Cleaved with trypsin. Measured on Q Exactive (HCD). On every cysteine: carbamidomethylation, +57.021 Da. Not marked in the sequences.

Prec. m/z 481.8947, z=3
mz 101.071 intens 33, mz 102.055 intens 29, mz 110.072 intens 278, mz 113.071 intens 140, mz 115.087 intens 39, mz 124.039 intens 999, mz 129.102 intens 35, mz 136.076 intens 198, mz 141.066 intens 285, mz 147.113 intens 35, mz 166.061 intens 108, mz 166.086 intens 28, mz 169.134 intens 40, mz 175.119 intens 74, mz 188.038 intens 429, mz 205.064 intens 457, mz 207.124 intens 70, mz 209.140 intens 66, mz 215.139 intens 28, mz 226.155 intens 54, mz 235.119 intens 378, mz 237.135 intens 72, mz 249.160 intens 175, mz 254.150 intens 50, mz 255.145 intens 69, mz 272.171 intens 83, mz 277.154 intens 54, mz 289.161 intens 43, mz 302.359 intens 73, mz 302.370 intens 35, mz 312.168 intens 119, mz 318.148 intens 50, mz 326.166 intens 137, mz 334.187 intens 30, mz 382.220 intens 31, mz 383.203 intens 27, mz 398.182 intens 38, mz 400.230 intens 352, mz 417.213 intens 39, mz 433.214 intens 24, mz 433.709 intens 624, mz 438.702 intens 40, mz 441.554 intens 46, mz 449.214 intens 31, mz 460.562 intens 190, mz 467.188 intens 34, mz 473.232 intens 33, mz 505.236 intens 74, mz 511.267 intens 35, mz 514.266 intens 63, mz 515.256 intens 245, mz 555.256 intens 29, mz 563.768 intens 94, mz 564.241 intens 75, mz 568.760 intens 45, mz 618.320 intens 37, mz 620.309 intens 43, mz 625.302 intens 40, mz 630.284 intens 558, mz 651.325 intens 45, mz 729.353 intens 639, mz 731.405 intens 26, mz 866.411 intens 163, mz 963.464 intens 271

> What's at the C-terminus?
R = arginine.

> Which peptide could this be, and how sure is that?
* GM(+15.99)IYPHVDDQPR - near certain

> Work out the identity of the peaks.
175.119 [y1], 272.171 [y2], 400.230 [y3], 515.256 [y4], 630.284 [y5], 729.353 [y6], 866.411 [y7], 433.709 [y7^2], 963.464 [y8], 563.768 [y9^2], 620.309 [y10^2], 205.064 [b2], 318.148 [b3], 255.145 [y2-NH3], 382.220 [y3-H2O], 383.203 [y3-NH3], 473.232 [y8-H2O^2], 555.256 [y9-NH3^2], 141.066 [b2-CH4SO], 254.150 [b3-CH4SO], 417.213 [b4-CH4SO], 514.266 [b5-CH4SO], 651.325 [b6-CH4SO], 460.562 [parent-CH4SO^3], 207.124 [PH-CO internal], 209.140 [HV-CO internal], 235.119 [PH internal], 237.135 [HV internal], 249.160 [IY-CO internal], 277.154 [IY internal], 334.187 [PHV internal], 398.182 [YPH internal], 449.214 [PHVD internal], 467.188 [HVDD internal], 511.267 [IYPH internal], 564.241 [PHVDD internal], 101.071 [immonium Q], 110.072 [immonium H], 136.076 [immonium Y]

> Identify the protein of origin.
Phosphatidylglycerol--prolipoprotein diacylglyceryl transferase (lgt, Q5ZRL2), residues 158 to 169.

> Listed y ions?
y1, y2, y3, y4, y5, y6, y7, y8, y9 and y10.

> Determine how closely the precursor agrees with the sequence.
The deviation from the calculated m/z of 481.8944 is +0.7 ppm.

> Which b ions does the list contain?
b2 and b3.